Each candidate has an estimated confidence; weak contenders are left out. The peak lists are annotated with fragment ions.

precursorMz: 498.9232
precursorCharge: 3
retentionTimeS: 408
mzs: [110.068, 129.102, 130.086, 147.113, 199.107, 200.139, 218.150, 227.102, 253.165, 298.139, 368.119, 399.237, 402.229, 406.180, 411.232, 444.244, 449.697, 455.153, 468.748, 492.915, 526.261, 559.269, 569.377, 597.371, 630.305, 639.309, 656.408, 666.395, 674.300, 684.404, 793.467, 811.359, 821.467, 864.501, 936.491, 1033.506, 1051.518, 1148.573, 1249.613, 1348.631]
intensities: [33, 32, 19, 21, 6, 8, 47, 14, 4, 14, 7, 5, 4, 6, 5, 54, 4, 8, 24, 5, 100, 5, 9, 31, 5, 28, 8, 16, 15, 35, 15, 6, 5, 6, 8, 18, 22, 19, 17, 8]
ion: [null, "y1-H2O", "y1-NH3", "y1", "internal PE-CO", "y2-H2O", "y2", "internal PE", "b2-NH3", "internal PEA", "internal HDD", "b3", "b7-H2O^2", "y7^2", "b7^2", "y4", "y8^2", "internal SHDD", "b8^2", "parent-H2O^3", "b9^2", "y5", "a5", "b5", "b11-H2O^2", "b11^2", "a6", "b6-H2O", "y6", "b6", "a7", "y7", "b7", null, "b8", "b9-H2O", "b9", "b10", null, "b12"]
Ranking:
1. LREVVSHDDPEAK 99%
Modified residues: none
Chemical formula: C63H103N19O23
Precursor mass error: +0.2 ppm
Matched intensity: 92%
Neutral mass: 1493.748 Da
Order taken from the database: L1-E3

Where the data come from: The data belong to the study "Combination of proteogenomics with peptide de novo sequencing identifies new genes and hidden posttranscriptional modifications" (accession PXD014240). organism=Sordaria macrospora. Recorded for this sample: strain: R19027 (wild type); genotype: wild type; genome: PRJNA391581; material: mycelium; time: 7 days; medium: BMM liquid medium; method: trypsin digestion, pH 8. Peptides were produced with trypsin as the protease.